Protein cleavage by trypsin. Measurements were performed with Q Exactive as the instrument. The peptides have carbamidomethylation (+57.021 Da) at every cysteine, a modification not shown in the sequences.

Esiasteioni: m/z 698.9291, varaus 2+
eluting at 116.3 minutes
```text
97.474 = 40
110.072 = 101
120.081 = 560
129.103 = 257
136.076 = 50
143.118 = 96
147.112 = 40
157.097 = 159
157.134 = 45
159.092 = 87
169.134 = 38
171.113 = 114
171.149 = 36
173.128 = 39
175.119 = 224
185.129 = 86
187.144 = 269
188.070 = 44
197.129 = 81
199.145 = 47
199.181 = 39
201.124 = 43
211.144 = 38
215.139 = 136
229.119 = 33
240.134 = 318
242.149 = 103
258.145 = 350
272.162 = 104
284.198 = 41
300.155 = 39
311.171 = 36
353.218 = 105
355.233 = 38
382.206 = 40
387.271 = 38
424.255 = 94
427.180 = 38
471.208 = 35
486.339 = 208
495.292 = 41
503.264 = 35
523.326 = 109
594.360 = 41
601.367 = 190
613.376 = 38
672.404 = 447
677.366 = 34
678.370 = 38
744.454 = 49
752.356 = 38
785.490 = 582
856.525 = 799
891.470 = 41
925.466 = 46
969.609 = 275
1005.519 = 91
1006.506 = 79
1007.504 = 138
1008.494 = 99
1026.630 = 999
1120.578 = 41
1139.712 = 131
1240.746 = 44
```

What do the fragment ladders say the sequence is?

Given a precursor m/z of 698.9291 and a charge of 2+, the neutral mass equals 1395.844 Da.

Beginning at water plus a proton (19.018), read the y ions from the C-terminus:
y1 175.119: +156.101 = R
y3 387.271: +212.152 = a gap (could be L/I + V, in either order)
y4 486.339: +99.068 = V
y5 601.367: +115.028 = D
y6 672.404: +71.037 = A
y7 785.490: +113.086 = L/I
y8 856.525: +71.035 = A
y9 969.609: +113.084 = L/I
y10 1026.630: +57.021 = G
y11 1139.712: +113.082 = L/I
Interval from the last y ion to the full peptide (MH+): 257.14 = a gap (could be E + K, or R + T, in either order)

Beginning at a proton (1.007), read the b ions from the N-terminus:
b ion 157.097: +156.090 = a gap (could be R, or G + V, in either order)
b ion 258.145: +101.048 = T

The steps fix <156.090>TLGLALADV<212.152>R, where a mass stands for residues that they leave open. Any L could be I.

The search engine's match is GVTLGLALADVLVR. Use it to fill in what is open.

156.090 = GV (calculated 156.090)
212.152 = LV (calculated 212.152)
Whole peptide: calculated 1395.845 Da, measured 1395.844.

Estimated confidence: 99%
Peak identities: a(2)+ at 129.10 | internal-LG-CO at 143.12 | b(2)+ at 157.10 | internal-LA-CO at 157.13 | internal-LG at 171.11 | internal-VT-CO at 173.13 | y(1)+ at 175.12 | internal-LA at 185.13 | internal-TL-CO at 187.14 | internal-TL-H2O at 197.13 | internal-VT at 201.12 | internal-TL at 215.14 | b(3)-H2O+ at 240.13 | internal-GLA at 242.15 | b(3)+ at 258.15 | internal-TLG at 272.16 | internal-LGL at 284.20 | internal-LAD at 300.16 | b(4)-H2O+ at 353.22 | internal-LGLA at 355.23 | y(3)+ at 387.27 | y(4)+ at 486.34 | b(6)-H2O+ at 523.33 | b(7)-H2O+ at 594.36 | y(5)+ at 601.37 | y(6)+ at 672.40 | y(7)+ at 785.49 | y(8)+ at 856.53 | y(9)+ at 969.61 | y(10)+ at 1026.63 | y(11)+ at 1139.71